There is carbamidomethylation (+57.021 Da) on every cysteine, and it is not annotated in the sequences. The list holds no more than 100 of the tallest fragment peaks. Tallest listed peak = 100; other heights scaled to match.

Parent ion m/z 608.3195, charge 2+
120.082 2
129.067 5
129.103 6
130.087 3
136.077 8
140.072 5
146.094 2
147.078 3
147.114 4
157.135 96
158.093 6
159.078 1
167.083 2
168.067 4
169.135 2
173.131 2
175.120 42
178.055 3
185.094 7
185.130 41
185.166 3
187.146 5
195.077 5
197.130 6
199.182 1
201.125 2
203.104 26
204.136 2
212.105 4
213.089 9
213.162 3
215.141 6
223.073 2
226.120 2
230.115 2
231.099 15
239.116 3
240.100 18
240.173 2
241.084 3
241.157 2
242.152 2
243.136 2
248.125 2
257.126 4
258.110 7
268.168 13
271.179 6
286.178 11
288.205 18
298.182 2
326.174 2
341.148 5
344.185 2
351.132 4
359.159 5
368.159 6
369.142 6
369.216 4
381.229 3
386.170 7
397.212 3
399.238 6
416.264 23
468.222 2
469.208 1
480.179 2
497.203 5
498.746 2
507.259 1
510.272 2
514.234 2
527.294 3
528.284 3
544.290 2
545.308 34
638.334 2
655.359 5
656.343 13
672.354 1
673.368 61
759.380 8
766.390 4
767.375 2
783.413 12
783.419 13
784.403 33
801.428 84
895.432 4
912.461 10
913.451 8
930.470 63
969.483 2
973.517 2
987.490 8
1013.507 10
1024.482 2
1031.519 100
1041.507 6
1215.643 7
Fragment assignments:
  175.120 y(1) +R
  288.205 y(2) +L
  416.264 y(3) +Q
  545.308 y(4) +E
  673.368 y(5) +Q
  801.428 y(6) +Q
  930.470 y(7) +E
  1031.519 y(8) +T
  185.130 b(2) +AL
  286.178 b(3) +T
  158.093 y(1)-NH3
  271.179 y(2)-NH3
  399.238 y(3)-NH3
  527.294 y(4)-H2O
  528.284 y(4)-NH3
  655.359 y(5)-H2O
  656.343 y(5)-NH3
  783.413 y(6)-H2O
  784.403 y(6)-NH3
  912.461 y(7)-H2O
  913.451 y(7)-NH3
  1013.507 y(8)-H2O
  507.259 y(8)-H2O²⁺
  268.168 b(3)-H2O
  397.212 b(4)-H2O
  157.135 a(2)
  1215.643 p
  187.146 int(LT-CO)
  197.130 int(LT-H2O)
  203.104 int(TE-CO)
  213.089 int(TE-H2O)
  215.141 int(LT)
  230.115 int(EQ-CO)
  231.099 int(TE)
  240.100 int(EQ-H2O)
  242.152 int(QL)
  257.126 int(QQ)
  258.110 int(EQ)
  326.174 int(LTE-H2O)
  341.148 int(TEQ-H2O)
  344.185 int(LTE)
  359.159 int(TEQ)
  368.159 int(EQQ-H2O)
  386.170 int(EQQ)
Putative peptide: ALTEQQEQLR, probability 99%
Calculated monoisotopic mass: 1214.6255 Da | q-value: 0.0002 | Species: Homo sapiens | Observed mass: 1214.624 Da

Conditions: The sample was obtained from Homo sapiens. The sample: strain: Jurkat clone E6-1; material: cells; medium: RPMI-1640 with 10% FBS. Proteins were proteolysed with trypsin. MS instrument: Q Exactive. Note that fragments of known charge are reported as if singly charged.